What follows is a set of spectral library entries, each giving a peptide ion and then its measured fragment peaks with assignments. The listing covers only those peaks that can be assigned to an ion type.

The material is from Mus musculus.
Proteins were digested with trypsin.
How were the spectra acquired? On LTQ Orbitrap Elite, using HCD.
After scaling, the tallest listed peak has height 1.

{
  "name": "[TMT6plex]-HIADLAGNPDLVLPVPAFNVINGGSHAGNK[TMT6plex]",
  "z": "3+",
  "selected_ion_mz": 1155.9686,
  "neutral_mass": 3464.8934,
  "x": [110.07,120.08,141.10,169.10,213.09,230.17,316.17,326.17,333.69,367.23,376.28,390.23,425.75,430.21,454.26,480.31,490.32,511.29,547.34,551.35,608.81,617.33,617.83,618.38,666.37,755.43,779.47,850.50,907.52,956.51,1021.56,1233.64],
  "rel": [0.21,0.16,0.14,0.29,0.90,1.00,0.17,0.31,0.41,0.56,0.15,0.41,0.20,0.19,0.32,0.47,0.12,0.22,0.27,0.30,0.27,0.20,0.27,0.24,1.00,0.19,0.39,0.57,0.43,0.27,0.60,0.26],
  "label": ["imm(H)","imm(F)","int PA-CO","int PA","int PD","intact tag","int PAF","int PDL","b4 2+","b1","y1","b5 2+","b6 2+","int PAFN","b7 2+","b2","y2","b8 2+","y3","b3","b10-NH3 2+","b10 2+","b10 2+ isotope","y4","b4","y5","b5","b6","b7","y8","b8","b10"]
}
Posterior probability: 99%

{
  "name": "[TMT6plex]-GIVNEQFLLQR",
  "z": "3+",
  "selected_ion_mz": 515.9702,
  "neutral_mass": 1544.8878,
  "x": [101.07,102.06,120.08,158.09,175.12,226.08,230.17,233.17,242.15,244.09,259.20,261.16,286.15,287.19,303.18,372.28,399.23,400.28,416.26,471.35,499.34,512.32,529.35,585.39,613.39,676.41,714.44,725.41,742.43,787.45,804.48,842.50,853.47,870.49,915.50,933.52],
  "rel": [0.07,0.15,0.48,0.04,0.33,0.08,0.22,0.09,0.08,0.05,0.04,0.11,0.17,0.28,0.19,0.40,0.06,1.00,0.40,0.11,0.58,0.04,0.43,0.09,0.62,0.47,0.14,0.03,0.25,0.10,0.10,0.05,0.04,0.12,0.03,0.03],
  "label": ["imm(Q)","imm(E)","imm(F)","y1-NH3","y1","int NE-H2O","intact tag","int FL-CO","int LQ","int NE","a1","int FL","y2-NH3","b1","y2","a2","y3-NH3","b2","y3","a3","b3","y4-NH3","y4","a4","b4","y5","a5","b5-NH3","b5","y6-NH3","y6","a6","b6-NH3","b6","y7-H2O","y7"]
}
Posterior probability: 99%